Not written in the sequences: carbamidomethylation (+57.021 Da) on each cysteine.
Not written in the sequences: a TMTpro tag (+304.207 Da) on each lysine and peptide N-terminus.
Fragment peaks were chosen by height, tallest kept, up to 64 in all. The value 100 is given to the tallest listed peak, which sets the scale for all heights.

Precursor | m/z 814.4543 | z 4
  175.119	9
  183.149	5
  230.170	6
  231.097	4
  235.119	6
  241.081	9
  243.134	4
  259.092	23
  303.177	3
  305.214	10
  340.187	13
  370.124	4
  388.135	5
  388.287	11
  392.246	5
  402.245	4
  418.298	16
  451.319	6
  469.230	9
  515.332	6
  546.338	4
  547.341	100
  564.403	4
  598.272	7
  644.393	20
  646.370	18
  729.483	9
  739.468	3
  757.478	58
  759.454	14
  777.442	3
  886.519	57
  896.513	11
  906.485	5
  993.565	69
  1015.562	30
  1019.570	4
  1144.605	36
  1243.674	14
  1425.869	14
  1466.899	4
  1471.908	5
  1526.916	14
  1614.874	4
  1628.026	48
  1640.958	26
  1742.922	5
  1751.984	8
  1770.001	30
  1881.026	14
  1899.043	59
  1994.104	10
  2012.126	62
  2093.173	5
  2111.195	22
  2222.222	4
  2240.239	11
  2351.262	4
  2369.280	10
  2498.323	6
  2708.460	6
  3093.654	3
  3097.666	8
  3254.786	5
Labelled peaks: 175.119 -> y_1, 231.097 -> int EE-CO, 235.119 -> int PH, 241.081 -> int EE-H2O, 243.134 -> int LE, 259.092 -> int EE, 303.177 -> y_2, 305.214 -> whole tag, 340.187 -> int EPL, 370.124 -> int EEE-H2O, 388.135 -> int EEE, 402.245 -> y_3, 418.298 -> b_1, 469.230 -> int EPLE, 515.332 -> y_4, 547.341 -> b_2, 598.272 -> int PLEEE, 644.393 -> b_3, 646.370 -> y_5, 729.483 -> a_4, 739.468 -> b_4-H2O, 757.478 -> b_4, 759.454 -> y_6, 777.442 -> int ENTK, 886.519 -> b_5, 896.513 -> y_7, 993.565 -> y_8, 1015.562 -> b_6, 1144.605 -> b_7, 1243.674 -> b_8, 1425.869 -> y_9, 1526.916 -> y_10, 1640.958 -> y_11, 1751.984 -> y_12-H2O, 1770.001 -> y_12, 1881.026 -> y_13-H2O, 1899.043 -> y_13, 1994.104 -> y_14-H2O, 2012.126 -> y_14, 2093.173 -> y_15-H2O, 2111.195 -> y_15, 2222.222 -> y_16-H2O, 2240.239 -> y_16, 2351.262 -> y_17-H2O, 2369.280 -> y_17, 2498.323 -> y_18, 2708.460 -> y_20, 3254.786 -> p
Candidate peptides:
#1 LEPLEEEVIEENTKPHIMLVQR (99%)
Chemical formula: C132[13C]14H242N32[15N]4O44S | Monoisotopic mass: 3253.7877 Da | Precursor mass error: +0.1 ppm | Intensity explained: 88% | Backbone bonds with an ion: 21 of 21 | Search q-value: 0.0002 | Protein match: N-terminal EF-hand calcium-binding protein 1 (Necab1, Q9ESB5) | Location: 235-256 | Protein's organism: Rattus norvegicus | Precursor neutral mass: 3253.788 Da | Stretches of unproven order: none

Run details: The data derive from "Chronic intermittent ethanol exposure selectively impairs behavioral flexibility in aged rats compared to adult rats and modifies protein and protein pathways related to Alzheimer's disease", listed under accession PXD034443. This sample is of Rattus norvegicus origin. Conditions of this sample: material: hippocampus; time: young adult (8 weeks old at start); tmt mix: ethanol gavage and water gavage rats; fraction: 21. Proteins were proteolysed with trypsin. Instrument of acquisition: Q Exactive HF.